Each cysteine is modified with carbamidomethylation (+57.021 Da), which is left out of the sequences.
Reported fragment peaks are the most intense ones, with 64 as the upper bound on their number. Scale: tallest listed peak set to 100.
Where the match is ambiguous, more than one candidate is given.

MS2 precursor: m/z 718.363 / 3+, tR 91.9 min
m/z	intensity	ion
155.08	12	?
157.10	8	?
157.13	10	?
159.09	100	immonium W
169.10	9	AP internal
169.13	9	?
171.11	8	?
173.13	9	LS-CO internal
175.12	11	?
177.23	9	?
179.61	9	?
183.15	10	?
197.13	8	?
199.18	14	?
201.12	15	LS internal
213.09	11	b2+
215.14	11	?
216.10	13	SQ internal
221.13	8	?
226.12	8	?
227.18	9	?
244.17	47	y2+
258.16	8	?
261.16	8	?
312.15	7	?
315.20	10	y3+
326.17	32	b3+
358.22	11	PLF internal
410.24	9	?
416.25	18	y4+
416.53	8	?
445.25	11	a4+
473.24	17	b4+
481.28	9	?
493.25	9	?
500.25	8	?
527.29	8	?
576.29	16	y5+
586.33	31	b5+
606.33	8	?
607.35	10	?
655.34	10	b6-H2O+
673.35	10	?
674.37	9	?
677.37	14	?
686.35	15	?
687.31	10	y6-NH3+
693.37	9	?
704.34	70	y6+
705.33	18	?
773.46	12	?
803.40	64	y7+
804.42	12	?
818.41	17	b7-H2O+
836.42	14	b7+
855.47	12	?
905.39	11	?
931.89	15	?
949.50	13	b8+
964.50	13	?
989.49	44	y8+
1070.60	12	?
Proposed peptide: DPLFLSYISQWVQCTAPK
How sure: 99%
Modified residues: only the fixed ones; Explained intensity: 60%; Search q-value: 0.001; Protein: Importin N-terminal domain-containing protein (PSYICH_LOCUS7711, A0A9P0GD76); Protein positions: 382-399; Species: Psylliodes chrysocephalus; Observed mass: 2152.067 Da; Residues whose order the peaks leave open: D1-P2, S6-Y7, S9-Q10, P17-K18

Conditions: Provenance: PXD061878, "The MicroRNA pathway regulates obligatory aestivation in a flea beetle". Species: Psylliodes chrysocephalus. Experimental condition: material: whole body, adult females (pool of 4). Cleavage enzyme: trypsin. Instrument: Q Exactive (fragmentation by HCD).